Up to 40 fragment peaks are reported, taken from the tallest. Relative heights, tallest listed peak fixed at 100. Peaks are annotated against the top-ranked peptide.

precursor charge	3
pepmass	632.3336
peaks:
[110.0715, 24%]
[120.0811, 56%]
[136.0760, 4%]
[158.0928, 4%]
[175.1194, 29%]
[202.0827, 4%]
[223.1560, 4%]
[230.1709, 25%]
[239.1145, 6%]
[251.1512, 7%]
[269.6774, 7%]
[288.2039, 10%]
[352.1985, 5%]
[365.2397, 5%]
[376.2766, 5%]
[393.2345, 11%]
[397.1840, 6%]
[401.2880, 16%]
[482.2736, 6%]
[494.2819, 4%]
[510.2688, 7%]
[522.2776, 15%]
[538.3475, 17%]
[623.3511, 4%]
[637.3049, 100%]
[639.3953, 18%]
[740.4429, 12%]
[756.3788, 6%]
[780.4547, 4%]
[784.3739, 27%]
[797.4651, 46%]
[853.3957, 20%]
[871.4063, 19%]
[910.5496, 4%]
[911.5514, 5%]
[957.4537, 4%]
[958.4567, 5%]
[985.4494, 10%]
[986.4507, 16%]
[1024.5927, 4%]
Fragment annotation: 175.1194 y1+, 288.2039 y2+, 401.2880 y3+, 538.3475 y4+, 269.6774 y4++, 639.3953 y5+, 740.4429 y6+, 797.4651 y7+, 910.5496 y8+, 1024.5927 y9+, 393.2345 b1+, 522.2776 b2+, 637.3049 b3+, 784.3739 b4+, 871.4063 b5+, 985.4494 b6+, 158.0928 y1-NH3+, 853.3957 b5-H2O+, 365.2397 a1+, 494.2819 a2+, 756.3788 a4+, 957.4537 a6+, 202.0827 int SN, 223.1560 int HL-CO, 239.1145 int TH, 251.1512 int HL, 352.1985 int THL, 397.1840 int GTTH, 110.0715 H immonium, 120.0811 F immonium, 136.0760 Y immonium, 230.1709 whole tag
Peptide call: [+229.1629]-YEDFSNLGTTHLLR
Match probability: 0.99
PTMs: a TMT 6/10/11-plex tag on the N-terminus; Formula: C82[13C]4H132N21[15N]O26; Monoisotopic mass: 1893.9788 Da; Intensity explained: 91%; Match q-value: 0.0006; Source protein: Cytochrome b-c1 complex subunit 2, mitochondrial (UQCRC2, P22695); Protein positions: 71-84; Taxon: Homo sapiens; Observed mass: 1893.979 Da

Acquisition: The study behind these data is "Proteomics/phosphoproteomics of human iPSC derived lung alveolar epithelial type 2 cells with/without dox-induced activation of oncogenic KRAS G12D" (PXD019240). This one is from Homo sapiens. Sample conditions: strain: iPSC line with NKX2-1 GFP and SFTPC tdTomato reporters; material: iPSC-derived alveolar epithelial type 2 cells; genotype: doxycycline-inducible KRAS G12D in AAVS1; extract: whole proteome; tmt mix: doxycycline vs vehicle. Cleaved with trypsin. Acquisition instrument: Q Exactive HF-X. Note that fragments of known charge are reported as if singly charged.